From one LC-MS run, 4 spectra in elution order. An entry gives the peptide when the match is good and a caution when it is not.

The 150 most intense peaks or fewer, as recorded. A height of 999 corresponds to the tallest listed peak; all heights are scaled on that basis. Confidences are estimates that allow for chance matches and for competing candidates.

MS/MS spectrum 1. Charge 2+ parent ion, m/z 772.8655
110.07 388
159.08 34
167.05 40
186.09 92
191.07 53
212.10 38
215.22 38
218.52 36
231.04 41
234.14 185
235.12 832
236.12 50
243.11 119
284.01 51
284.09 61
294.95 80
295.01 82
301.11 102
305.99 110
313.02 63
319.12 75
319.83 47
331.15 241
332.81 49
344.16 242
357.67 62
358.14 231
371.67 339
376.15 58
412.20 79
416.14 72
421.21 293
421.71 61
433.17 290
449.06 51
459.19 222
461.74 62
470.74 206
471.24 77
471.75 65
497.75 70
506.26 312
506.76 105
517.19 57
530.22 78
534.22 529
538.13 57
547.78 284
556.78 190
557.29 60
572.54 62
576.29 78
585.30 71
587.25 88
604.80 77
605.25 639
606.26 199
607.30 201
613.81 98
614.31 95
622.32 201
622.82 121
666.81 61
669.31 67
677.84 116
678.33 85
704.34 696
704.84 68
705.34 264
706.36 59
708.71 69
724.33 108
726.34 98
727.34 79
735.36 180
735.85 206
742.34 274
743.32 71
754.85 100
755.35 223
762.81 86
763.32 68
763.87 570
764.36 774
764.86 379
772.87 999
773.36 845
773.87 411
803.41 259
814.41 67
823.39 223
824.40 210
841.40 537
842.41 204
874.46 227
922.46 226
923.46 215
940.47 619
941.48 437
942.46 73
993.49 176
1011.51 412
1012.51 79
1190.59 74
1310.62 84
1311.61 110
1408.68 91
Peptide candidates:
- HPNQQHVVATGGQDG, almost certain, 99%
Fragment assignments: [(191.07, "y2+"), (319.12, "y3+"), (376.15, "y4+"), (433.17, "y5+"), (534.22, "y6+"), (605.25, "y7+"), (1310.62, "y13+"), (704.34, "y14++"), (235.12, "b2+"), (742.34, "b6+"), (841.40, "b7+"), (421.21, "b7++"), (940.47, "b8+"), (470.74, "b8++"), (1011.51, "b9+"), (506.26, "b9++"), (556.78, "b10++"), (613.81, "b12++"), (677.84, "b13++"), (735.36, "b14++"), (301.11, "y3-H2O+"), (358.14, "y4-H2O+"), (416.14, "y5-NH3+"), (517.19, "y6-NH3+"), (331.15, "b3-H2O+"), (724.33, "b6-H2O+"), (823.39, "b7-H2O+"), (412.20, "b7-H2O++"), (922.46, "b8-H2O+"), (461.74, "b8-H2O++"), (993.49, "b9-H2O+"), (547.78, "b10-H2O++"), (576.29, "b11-H2O++"), (604.80, "b12-H2O++"), (726.34, "b14-H2O++"), (763.87, "p-H2O++"), (764.36, "p-NH3++"), (772.87, "p++"), (159.08, "int. TG"), (186.09, "int. GQ"), (212.10, "int. PN"), (243.11, "int. NQ"), (344.16, "int. TGGQ"), (110.07, "Imm-H"), (236.12, "b2+ M+1"), (421.71, "b7++ M+1"), (471.24, "b8++ M+1"), (471.75, "b8++ M+2"), (506.76, "b9++ M+1"), (557.29, "b10++ M+1"), (606.26, "y7+ M+1"), (614.31, "b12++ M+1"), (678.33, "b13++ M+1"), (704.84, "y14++ M+1"), (764.86, "p-NH3++ M+1"), (773.36, "p++ M+1"), (773.87, "p++ M+2"), (824.40, "b7-H2O+ M+1"), (842.41, "b7+ M+1"), (923.46, "b8-H2O+ M+1"), (941.48, "b8+ M+1"), (1012.51, "b9+ M+1"), (1311.61, "y13+ M+1")]

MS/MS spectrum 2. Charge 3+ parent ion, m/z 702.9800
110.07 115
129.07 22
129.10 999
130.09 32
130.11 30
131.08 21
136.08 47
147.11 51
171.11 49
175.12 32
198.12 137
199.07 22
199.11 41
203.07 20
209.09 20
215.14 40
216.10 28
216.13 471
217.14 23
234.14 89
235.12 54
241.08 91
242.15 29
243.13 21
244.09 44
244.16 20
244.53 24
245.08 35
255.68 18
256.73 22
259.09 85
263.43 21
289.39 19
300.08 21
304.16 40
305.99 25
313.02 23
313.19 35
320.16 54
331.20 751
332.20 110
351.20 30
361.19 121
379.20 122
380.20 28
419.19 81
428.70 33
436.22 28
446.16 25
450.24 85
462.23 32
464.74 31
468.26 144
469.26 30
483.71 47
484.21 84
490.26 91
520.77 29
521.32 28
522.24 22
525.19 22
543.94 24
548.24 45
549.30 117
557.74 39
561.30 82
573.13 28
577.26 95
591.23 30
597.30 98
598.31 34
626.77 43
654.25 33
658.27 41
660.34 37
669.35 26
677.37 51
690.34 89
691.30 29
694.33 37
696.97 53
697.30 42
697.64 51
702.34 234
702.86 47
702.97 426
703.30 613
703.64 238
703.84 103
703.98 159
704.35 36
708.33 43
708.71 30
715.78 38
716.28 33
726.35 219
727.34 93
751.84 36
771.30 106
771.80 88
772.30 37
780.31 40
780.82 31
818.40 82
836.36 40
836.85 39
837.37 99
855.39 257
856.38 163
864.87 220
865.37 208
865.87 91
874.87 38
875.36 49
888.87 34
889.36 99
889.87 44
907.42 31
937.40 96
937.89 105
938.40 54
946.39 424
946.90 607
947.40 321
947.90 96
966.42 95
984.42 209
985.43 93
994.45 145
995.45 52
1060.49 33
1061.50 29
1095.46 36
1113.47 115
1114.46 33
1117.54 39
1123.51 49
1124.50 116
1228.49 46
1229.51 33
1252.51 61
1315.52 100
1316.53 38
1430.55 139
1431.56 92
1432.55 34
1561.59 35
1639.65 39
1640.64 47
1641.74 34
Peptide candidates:
- SKYGLQDSDEEEEEHPSK, highly likely, 90%
Fragment assignments: [(147.11, "y1+"), (234.14, "y2+"), (331.20, "y3+"), (468.26, "y4+"), (597.30, "y5+"), (726.35, "y6+"), (855.39, "y7+"), (984.42, "y8+"), (1113.47, "y9+"), (1228.49, "y10+"), (1315.52, "y11+"), (658.27, "y11++"), (1430.55, "y12+"), (715.78, "y12++"), (836.36, "y14++"), (864.87, "y15++"), (946.39, "y16++"), (216.13, "b2+"), (379.20, "b3+"), (436.22, "b4+"), (549.30, "b5+"), (677.37, "b6+"), (994.45, "b9+"), (1123.51, "b10+"), (626.77, "b11++"), (691.30, "b12++"), (1639.65, "b14+"), (888.87, "b15++"), (937.40, "b16++"), (129.10, "y1-H2O+"), (130.09, "y1-NH3+"), (313.19, "y3-H2O+"), (450.24, "y4-H2O+"), (708.33, "y6-H2O+"), (837.37, "y7-H2O+"), (966.42, "y8-H2O+"), (483.71, "y8-H2O++"), (484.21, "y8-NH3++"), (1095.46, "y9-H2O+"), (548.24, "y9-H2O++"), (771.30, "y13-NH3++"), (937.89, "y16-NH3++"), (198.12, "b2-H2O+"), (199.11, "b2-NH3+"), (361.19, "b3-H2O+"), (419.19, "b4-NH3+"), (660.34, "b6-NH3+"), (351.20, "a3+"), (696.97, "p-H2O+++"), (702.97, "p+++"), (171.11, "int. GL"), (203.07, "int. DS"), (216.10, "int. QD-CO"), (235.12, "int. HP"), (241.08, "int. EE-H2O"), (242.15, "int. LQ"), (244.09, "int. QD"), (245.08, "int. DE"), (259.09, "int. EE"), (462.23, "int. YGLQ"), (525.19, "int. EEEH"), (110.07, "Imm-H"), (136.08, "Imm-Y"), (130.11, "y1-H2O+ M+1"), (217.14, "b2+ M+1"), (332.20, "y3+ M+1"), (380.20, "b3+ M+1"), (469.26, "y4+ M+1"), (598.31, "y5+ M+1"), (697.30, "p-H2O+++ M+1"), (697.64, "p-H2O+++ M+2"), (703.30, "p+++ M+1"), (703.64, "p+++ M+2"), (703.98, "p+++ M+3"), (716.28, "y12++ M+1"), (771.80, "y13-NH3++ M+1"), (772.30, "y13-NH3++ M+2"), (856.38, "y7+ M+1"), (865.37, "y15++ M+1"), (865.87, "y15++ M+2"), (946.90, "y16++ M+1"), (947.40, "y16++ M+2"), (947.90, "y16++ M+3"), (985.43, "y8+ M+1"), (995.45, "b9+ M+1"), (1229.51, "y10+ M+1"), (1431.56, "y12+ M+1")]

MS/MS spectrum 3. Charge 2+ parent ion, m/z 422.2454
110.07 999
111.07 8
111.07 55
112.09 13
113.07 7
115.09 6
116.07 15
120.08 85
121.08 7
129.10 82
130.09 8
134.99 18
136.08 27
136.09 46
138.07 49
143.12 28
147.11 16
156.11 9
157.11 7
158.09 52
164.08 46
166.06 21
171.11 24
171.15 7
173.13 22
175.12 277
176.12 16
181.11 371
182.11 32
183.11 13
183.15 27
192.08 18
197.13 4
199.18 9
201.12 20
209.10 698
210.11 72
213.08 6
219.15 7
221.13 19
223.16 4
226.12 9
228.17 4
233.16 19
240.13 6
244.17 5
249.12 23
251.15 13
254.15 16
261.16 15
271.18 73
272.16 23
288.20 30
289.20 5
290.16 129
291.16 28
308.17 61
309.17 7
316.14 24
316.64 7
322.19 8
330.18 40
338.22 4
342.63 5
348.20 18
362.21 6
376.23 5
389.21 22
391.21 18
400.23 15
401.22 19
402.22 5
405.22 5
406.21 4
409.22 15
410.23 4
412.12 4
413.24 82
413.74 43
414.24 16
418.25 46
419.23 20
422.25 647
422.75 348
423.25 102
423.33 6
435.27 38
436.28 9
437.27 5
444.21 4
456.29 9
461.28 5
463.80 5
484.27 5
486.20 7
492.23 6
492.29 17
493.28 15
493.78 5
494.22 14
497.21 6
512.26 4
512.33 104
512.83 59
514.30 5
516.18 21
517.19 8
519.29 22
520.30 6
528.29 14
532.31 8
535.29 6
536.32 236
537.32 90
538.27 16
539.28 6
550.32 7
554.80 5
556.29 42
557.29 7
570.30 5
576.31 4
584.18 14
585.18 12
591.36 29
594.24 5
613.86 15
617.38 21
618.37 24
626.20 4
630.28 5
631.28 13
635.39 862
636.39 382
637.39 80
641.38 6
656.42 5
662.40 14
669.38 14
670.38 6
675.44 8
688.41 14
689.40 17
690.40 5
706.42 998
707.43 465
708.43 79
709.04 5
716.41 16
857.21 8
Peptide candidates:
- HAVTFLR, almost certain, 99%
Fragment assignments: [(175.12, "y1+"), (288.20, "y2+"), (435.27, "y3+"), (536.32, "y4+"), (635.39, "y5+"), (706.42, "y6+"), (209.10, "b2+"), (308.17, "b3+"), (409.22, "b4+"), (556.29, "b5+"), (669.38, "b6+"), (157.11, "y1-H2O+"), (158.09, "y1-NH3+"), (271.18, "y2-NH3+"), (418.25, "y3-NH3+"), (519.29, "y4-NH3+"), (617.38, "y5-H2O+"), (618.37, "y5-NH3+"), (688.41, "y6-H2O+"), (689.40, "y6-NH3+"), (290.16, "b3-H2O+"), (391.21, "b4-H2O+"), (538.27, "b5-H2O+"), (181.11, "a2+"), (528.29, "a5+"), (641.38, "a6+"), (413.24, "p-H2O++"), (422.25, "p++"), (143.12, "int. AV-CO"), (171.11, "int. AV"), (173.13, "int. VT-CO"), (183.11, "int. VT-H2O"), (201.12, "int. VT"), (221.13, "int. TF-CO"), (233.16, "int. FL-CO"), (249.12, "int. TF"), (254.15, "int. AVT-H2O"), (261.16, "int. FL"), (272.16, "int. AVT"), (362.21, "int. TFL"), (461.28, "int. VTFL"), (110.07, "Imm-H"), (112.09, "Imm-R-NH3"), (120.08, "Imm-F"), (111.07, "Imm-H M+1"), (121.08, "Imm-F M+1"), (176.12, "y1+ M+1"), (182.11, "a2+ M+1"), (210.11, "b2+ M+1"), (289.20, "y2+ M+1"), (291.16, "b3-H2O+ M+1"), (309.17, "b3+ M+1"), (413.74, "p-H2O++ M+1"), (414.24, "p-H2O++ M+2"), (422.75, "p++ M+1"), (423.25, "p++ M+2"), (436.28, "y3+ M+1"), (520.30, "y4-NH3+ M+1"), (537.32, "y4+ M+1"), (539.28, "b5-H2O+ M+1"), (557.29, "b5+ M+1"), (636.39, "y5+ M+1"), (637.39, "y5+ M+2"), (670.38, "b6+ M+1"), (707.43, "y6+ M+1"), (708.43, "y6+ M+2")]

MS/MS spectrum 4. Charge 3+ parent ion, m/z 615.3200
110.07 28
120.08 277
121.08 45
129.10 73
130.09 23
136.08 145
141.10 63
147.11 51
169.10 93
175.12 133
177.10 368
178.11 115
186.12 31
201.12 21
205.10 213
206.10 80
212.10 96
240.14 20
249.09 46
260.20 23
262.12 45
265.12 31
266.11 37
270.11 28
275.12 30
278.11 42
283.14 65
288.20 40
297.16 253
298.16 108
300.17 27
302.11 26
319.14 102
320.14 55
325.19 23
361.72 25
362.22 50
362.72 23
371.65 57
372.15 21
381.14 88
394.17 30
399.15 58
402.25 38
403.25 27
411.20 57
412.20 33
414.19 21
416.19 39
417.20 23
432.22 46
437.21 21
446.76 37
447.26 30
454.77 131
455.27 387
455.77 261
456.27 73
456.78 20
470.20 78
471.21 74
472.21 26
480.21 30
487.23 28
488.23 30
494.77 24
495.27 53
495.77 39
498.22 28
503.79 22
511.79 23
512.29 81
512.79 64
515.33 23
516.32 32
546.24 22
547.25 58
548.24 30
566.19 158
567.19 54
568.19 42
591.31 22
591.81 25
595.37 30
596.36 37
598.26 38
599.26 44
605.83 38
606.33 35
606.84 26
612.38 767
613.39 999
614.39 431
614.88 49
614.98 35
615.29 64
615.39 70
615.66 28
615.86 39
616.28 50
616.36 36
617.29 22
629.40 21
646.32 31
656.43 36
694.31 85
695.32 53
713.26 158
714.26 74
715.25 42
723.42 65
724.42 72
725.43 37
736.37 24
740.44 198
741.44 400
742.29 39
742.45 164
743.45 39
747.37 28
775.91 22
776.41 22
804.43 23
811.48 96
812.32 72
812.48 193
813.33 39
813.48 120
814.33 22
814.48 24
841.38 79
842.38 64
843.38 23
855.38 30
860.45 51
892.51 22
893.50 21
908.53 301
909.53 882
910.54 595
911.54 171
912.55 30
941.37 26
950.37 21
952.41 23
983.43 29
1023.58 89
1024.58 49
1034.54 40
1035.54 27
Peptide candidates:
- VEMEKGFN[Deamidated]PAQPLNIR, about even, 60%
- VEMEKGFNPAQPLNIR selected as M+1, about even, 40%
Either deamidation, or the instrument picked a heavier isotope.
Fragment assignments (best match): [(175.12, "y1+"), (288.20, "y2+"), (402.25, "y3+"), (515.33, "y4+"), (612.38, "y5+"), (740.44, "y6+"), (811.48, "y7+"), (908.53, "y8+"), (454.77, "y8++"), (617.29, "b5+"), (411.20, "b7++"), (201.12, "a2+"), (297.16, "int. PAQ"), (325.19, "int. PLN"), (120.08, "Imm-F"), (121.08, "Imm-F M+1"), (298.16, "int. PAQ M+1")]

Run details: The sample under study is from Homo sapiens. The technique used to fragment the peptides was HCD.